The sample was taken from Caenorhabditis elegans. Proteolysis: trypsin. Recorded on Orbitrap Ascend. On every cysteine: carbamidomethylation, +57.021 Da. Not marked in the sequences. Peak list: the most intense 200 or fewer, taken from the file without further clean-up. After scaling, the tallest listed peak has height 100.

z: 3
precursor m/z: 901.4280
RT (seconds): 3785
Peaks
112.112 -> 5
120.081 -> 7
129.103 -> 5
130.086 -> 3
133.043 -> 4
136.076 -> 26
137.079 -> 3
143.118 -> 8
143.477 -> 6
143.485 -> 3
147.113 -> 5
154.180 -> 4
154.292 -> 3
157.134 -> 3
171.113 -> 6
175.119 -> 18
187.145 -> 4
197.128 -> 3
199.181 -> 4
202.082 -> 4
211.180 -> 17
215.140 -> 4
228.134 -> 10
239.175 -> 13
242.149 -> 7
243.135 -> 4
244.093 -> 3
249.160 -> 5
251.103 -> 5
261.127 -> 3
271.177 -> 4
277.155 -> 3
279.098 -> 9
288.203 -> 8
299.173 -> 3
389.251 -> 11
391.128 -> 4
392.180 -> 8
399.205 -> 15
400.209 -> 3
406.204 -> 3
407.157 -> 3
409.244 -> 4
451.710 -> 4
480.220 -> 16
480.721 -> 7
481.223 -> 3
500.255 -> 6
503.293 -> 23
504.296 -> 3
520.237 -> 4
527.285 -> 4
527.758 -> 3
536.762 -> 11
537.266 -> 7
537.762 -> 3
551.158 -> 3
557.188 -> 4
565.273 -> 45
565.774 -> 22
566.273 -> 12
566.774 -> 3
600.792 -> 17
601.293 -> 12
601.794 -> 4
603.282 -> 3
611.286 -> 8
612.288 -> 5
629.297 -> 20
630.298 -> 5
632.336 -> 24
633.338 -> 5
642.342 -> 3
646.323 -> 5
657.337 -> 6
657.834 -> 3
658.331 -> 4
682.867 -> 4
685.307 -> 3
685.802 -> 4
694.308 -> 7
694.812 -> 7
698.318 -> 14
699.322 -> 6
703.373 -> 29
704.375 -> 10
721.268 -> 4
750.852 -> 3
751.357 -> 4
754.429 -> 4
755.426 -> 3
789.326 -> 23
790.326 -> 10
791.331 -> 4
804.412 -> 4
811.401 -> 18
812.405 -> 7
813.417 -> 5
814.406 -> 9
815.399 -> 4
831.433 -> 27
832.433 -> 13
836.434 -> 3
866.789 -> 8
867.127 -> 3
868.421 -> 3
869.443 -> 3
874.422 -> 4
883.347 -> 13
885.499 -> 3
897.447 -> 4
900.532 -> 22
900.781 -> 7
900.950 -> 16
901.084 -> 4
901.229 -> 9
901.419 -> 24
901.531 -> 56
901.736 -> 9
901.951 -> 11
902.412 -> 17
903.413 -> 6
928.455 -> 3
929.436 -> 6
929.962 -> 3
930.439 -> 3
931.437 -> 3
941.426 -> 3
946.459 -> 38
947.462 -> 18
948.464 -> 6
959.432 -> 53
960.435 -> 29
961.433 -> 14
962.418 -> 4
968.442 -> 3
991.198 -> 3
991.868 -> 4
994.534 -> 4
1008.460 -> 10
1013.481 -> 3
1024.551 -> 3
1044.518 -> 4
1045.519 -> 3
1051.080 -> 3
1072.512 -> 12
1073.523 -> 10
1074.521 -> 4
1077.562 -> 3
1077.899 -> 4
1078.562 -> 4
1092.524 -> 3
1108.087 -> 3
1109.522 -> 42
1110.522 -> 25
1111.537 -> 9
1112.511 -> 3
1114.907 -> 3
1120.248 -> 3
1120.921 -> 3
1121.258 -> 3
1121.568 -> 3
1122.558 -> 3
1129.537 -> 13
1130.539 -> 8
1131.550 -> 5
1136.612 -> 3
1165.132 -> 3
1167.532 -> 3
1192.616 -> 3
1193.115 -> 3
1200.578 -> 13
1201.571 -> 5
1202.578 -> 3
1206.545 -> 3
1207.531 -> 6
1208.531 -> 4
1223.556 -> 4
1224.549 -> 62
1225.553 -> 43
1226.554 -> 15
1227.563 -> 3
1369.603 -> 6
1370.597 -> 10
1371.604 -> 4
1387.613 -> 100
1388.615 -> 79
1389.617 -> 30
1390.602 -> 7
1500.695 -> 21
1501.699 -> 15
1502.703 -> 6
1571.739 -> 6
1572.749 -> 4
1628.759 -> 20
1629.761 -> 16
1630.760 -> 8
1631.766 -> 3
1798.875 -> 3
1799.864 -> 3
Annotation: {"175.12": "y1 +R", "288.20": "y2 +L", "389.25": "y3 +T", "503.29": "y4 +N", "632.34": "y5 +E", "703.37": "y6 +A", "831.43": "y7 +Q", "946.46": "y8 +D", "1109.52": "y9 +Y", "1224.55": "y10 +D", "1387.61": "y11 +Y", "694.31": "y11 2+", "1500.70": "y12 +I", "750.85": "y12 2+", "1571.74": "y13 +A", "1628.76": "y14 +G", "1798.88": "y16 +GI", "271.18": "y2-NH3", "814.41": "y7-NH3", "928.46": "y8-H2O", "929.44": "y8-NH3", "1206.55": "y10-H2O", "1207.53": "y10-NH3", "1369.60": "y11-H2O", "1370.60": "y11-NH3", "685.31": "y11-H2O 2+", "685.80": "y11-NH3 2+", "143.12": "int(IG-CO)", "171.11": "int(IG)", "187.15": "int(TL-CO)", "197.13": "int(TL-H2O)", "215.14": "int(TL)", "228.13": "int(GIG)", "242.15": "int(IGA)", "244.09": "int(DQ)", "249.16": "int(IY-CO)", "251.10": "int(YD-CO)", "277.16": "int(IY)", "279.10": "int(YD)", "299.17": "int(GIGA)", "391.13": "int(CTE)", "392.18": "int(IYD)", "407.16": "int(YDQ)", "551.16": "int(CTEC)", "557.19": "int(YDYD)", "133.04": "Imm-C(cam)", "136.08": "Imm-Y", "137.08": "Imm-Y isotope", "504.30": "y4 isotope", "633.34": "y5 isotope", "694.81": "y11 2+ isotope", "704.38": "y6 isotope", "751.36": "y12 2+ isotope", "832.43": "y7 isotope", "930.44": "y8-NH3 isotope", "931.44": "y8-NH3 2nd isotope", "947.46": "y8 isotope", "948.46": "y8 2nd isotope", "1110.52": "y9 isotope", "1208.53": "y10-NH3 isotope", "1225.55": "y10 isotope", "1226.55": "y10 2nd isotope", "1227.56": "y10 3rd isotope", "1371.60": "y11-NH3 isotope", "1388.62": "y11 isotope", "1389.62": "y11 2nd isotope", "1501.70": "y12 isotope", "1502.70": "y12 2nd isotope", "1572.75": "y13 isotope", "1629.76": "y14 isotope", "1630.76": "y14 2nd isotope", "1631.77": "y14 3rd isotope", "1799.86": "y16 isotope"}
Leading candidate: (me2)-VLCTECIGIGAIYDYDQAENTLR
How sure: highly likely, 90%
PTMs: dimethylation on the N-terminus; Molecular formula: C116H184N30O40S2; Theoretical neutral mass: 2701.2728 Da; Explained intensity: 49%; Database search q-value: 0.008; Species: Caenorhabditis elegans; Observed mass: 2701.262 Da; Order taken from the database: V1-I7, G8-I9